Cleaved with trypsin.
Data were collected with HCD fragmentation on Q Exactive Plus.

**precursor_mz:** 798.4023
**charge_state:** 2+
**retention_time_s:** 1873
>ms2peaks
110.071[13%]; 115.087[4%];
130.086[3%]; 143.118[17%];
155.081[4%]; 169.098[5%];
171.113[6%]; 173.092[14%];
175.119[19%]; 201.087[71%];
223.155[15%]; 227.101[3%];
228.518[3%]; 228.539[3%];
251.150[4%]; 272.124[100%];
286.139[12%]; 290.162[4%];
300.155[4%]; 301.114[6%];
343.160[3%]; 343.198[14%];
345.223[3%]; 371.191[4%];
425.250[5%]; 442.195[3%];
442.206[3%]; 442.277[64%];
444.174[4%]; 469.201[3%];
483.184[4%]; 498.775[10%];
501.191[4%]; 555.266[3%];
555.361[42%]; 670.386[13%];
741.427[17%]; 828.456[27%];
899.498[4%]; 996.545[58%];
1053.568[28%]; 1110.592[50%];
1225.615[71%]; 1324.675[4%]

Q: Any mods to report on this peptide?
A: No, nothing to report.

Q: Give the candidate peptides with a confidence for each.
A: AEAVDGGPASADIPAVR [0.99]

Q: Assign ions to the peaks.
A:
- y1, 175.119
- y3, 345.223
- y4, 442.277
- y5, 555.361
- y6, 670.386
- y7, 741.427
- y8, 828.456
- y9, 899.498
- y10, 996.545
- y10 2+, 498.775
- y11, 1053.568
- y12, 1110.592
- y13, 1225.615
- y14, 1324.675
- b2, 201.087
- b3, 272.124
- b4, 371.191
- y4-NH3, 425.250
- a2, 173.092
- a4, 343.198
- int(AV-CO), 143.118
- int(GP), 155.081
- int(PA), 169.098
- int(AV), 171.113
- int(AVD), 286.139
- int(EAV), 300.155
- int(AVDG), 343.160
- int(PASAD), 442.195

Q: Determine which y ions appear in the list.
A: y1, y3, y4, y5, y6, y7, y8, y9, y10, y11, y12, y13 and y14.

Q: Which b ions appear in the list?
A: b2, b3 and b4.

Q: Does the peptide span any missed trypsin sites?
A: None.

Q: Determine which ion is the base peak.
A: The ion at m/z 272.124 is b3, corresponding to the first 3 residues (AEA), charge 1+.